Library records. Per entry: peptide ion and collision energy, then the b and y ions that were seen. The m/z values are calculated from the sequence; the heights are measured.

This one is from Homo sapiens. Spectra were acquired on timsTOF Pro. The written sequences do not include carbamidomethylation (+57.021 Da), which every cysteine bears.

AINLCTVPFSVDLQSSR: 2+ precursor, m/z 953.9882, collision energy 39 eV
[590.326, 670] "y5"
[673.334, 670] "b6"
[772.402, 588] "b7"
[891.453, 999] "y8"
[1135.574, 635] "y10"

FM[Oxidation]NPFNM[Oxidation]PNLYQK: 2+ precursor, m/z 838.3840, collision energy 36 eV
[275.171, 554] "y2"
[295.111, 329] "b2"
[409.154, 999] "b3"
[438.235, 382] "y3"
[551.319, 225] "y4"
[653.275, 630] "b5"
[665.362, 351] "y5"
[762.414, 918] "y6"
[767.318, 756] "b6"
[909.450, 130] "y7"
[914.354, 180] "b7"
[1023.493, 211] "y8"
[1170.561, 261] "y9"
[1267.614, 288] "y10"
[1381.657, 544] "y11"
[1401.597, 239] "b11"

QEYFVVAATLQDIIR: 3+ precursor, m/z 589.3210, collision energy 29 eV
[258.108, 575] "b2"
[288.203, 399] "y2"
[401.287, 678] "y3"
[421.172, 362] "b3"
[516.314, 259] "y4"
[550.327, 47] "y10++"
[568.240, 606] "b4"
[644.373, 999] "y5"
[667.309, 756] "b5"
[757.457, 404] "y6"
[766.377, 579] "b6"
[837.414, 316] "b7"
[858.504, 777] "y7"
[908.451, 373] "b8"
[929.541, 575] "y8"
[1000.579, 217] "y9"
[1009.499, 528] "b9"
[1099.647, 569] "y10"

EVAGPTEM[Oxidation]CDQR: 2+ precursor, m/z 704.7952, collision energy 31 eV
[229.118, 677] "b2"
[578.235, 464] "y4"
[684.320, 999] "b7"
[725.271, 431] "y5"
[854.313, 213] "y6"
[1052.414, 508] "y8"

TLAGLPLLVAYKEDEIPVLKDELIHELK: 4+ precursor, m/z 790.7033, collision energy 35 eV
[215.139, 999] "b2"
[260.197, 234] "y2"
[343.198, 524] "b4"
[389.239, 459] "y3"
[456.282, 846] "b5"
[526.298, 701] "y4"
[553.334, 572] "b6"
[639.382, 532] "y5"
[717.422, 838] "y12++"
[895.999, 870] "y15++"
[949.608, 798] "b10"
[960.520, 459] "y16++"
[996.536, 491] "y8"
[1124.631, 362] "y9"

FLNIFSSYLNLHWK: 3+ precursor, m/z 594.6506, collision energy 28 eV
[261.160, 999] "b2"
[487.266, 991] "y7++"
[647.833, 999] "y10++"
[697.378, 395] "y5"
[761.396, 672] "y12++"
[810.462, 336] "y6"
[973.525, 437] "y7"
[1060.557, 151] "y8"
[1147.589, 420] "y9"

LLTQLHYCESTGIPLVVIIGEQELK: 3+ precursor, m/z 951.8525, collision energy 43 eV
[260.197, 507] "y2"
[389.239, 274] "y3"
[456.282, 297] "b4"
[579.784, 341] "b9++"
[646.341, 262] "y5"
[669.406, 999] "y12++"
[703.362, 333] "y6"
[816.446, 408] "y7"
[929.530, 472] "y8"
[963.014, 250] "b17++"
[1028.599, 297] "y9"
[1127.667, 174] "y10"
[1240.751, 290] "y11"
[1337.804, 285] "y12"
[1516.746, 218] "b13"

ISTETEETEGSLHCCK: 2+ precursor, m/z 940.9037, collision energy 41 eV
[307.143, 378] "y2"
[431.214, 999] "b4"
[467.174, 756] "y3"
[532.261, 360] "b5"
[604.233, 495] "y4"
[661.304, 846] "b6"
[717.317, 450] "y5"
[790.346, 297] "b7"
[804.349, 288] "y6"
[861.371, 324] "y7"
[990.413, 747] "y8"
[1020.437, 612] "b9"
[1091.461, 999] "y9"
[1164.490, 99] "b11"
[1220.503, 900] "y10"
[1349.546, 468] "y11"
[1414.633, 180] "b13"
[1574.664, 306] "b14"

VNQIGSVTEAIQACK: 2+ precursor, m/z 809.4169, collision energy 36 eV
[214.119, 999] "b2"
[342.177, 847] "b3"
[455.261, 837] "b4"
[506.239, 171] "y4"
[512.283, 86] "b5"
[690.360, 856] "y6"
[819.403, 885] "y7"
[920.451, 752] "y8"
[1106.551, 733] "y10"
[1163.573, 704] "y11"

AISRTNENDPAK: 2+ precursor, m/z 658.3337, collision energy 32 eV
[272.160, 999] "b3"
[430.230, 949] "y4"
[886.438, 673] "b8"
[888.406, 708] "y8"
[1044.507, 333] "y9"
[1131.539, 815] "y10"
[1169.555, 220] "b11"
[1244.623, 290] "y11"

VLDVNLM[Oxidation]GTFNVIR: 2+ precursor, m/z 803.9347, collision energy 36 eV
[288.203, 524] "y2"
[328.187, 999] "b3"
[427.255, 218] "b4"
[501.314, 254] "y4"
[541.298, 208] "b5"
[648.383, 139] "y5"
[654.382, 462] "b6"
[749.430, 241] "y6"
[801.417, 132] "b7"
[806.452, 112] "y7"
[953.487, 241] "y8"
[1066.571, 73] "y9"
[1106.555, 115] "b10"
[1180.614, 350] "y10"
[1319.666, 171] "b12"

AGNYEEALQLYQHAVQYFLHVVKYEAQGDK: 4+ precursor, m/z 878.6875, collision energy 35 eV
[243.109, 947] "b3"
[319.161, 504] "y3"
[406.172, 287] "b4"
[664.257, 730] "b6"
[938.458, 999] "y8"
[998.020, 547] "y17++"
[1037.526, 842] "y9"

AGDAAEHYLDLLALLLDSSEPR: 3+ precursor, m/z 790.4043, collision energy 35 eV
[488.246, 341] "y4"
[575.278, 84] "y5"
[578.767, 374] "b11++"
[635.309, 207] "b12++"
[652.269, 227] "b7"
[670.828, 585] "b13++"
[690.305, 314] "y6"
[727.370, 307] "b14++"
[783.912, 207] "b15++"
[803.389, 999] "y7"
[916.473, 157] "y8"
[1100.595, 144] "y10"
[1156.527, 281] "b11"
[1269.611, 287] "b12"